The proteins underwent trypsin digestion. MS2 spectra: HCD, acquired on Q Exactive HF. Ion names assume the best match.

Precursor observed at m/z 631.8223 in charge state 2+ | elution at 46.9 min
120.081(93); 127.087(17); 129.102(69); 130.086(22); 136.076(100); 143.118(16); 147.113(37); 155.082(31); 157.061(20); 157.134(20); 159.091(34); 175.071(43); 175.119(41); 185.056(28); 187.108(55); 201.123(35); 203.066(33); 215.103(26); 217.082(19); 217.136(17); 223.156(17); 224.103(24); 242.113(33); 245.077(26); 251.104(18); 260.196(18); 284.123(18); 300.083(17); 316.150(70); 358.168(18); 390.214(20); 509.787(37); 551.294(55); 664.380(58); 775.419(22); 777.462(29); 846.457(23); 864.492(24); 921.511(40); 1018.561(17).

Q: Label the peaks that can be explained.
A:
mz,ion
175.119,y_1 +R
551.294,y_4 +TQF
664.380,y_5 +L
777.462,y_6 +L
864.492,y_7 +S
921.511,y_8 +G
1018.561,y_9 +P
509.787,y_9 2+
245.077,b_2 +ED
217.082,a_2
224.103,internal-PGS-H2O
242.113,internal-PGS
120.081,Imm-F

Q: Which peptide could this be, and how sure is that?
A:
#1 EDPGSLLTQFR (confidence 99%)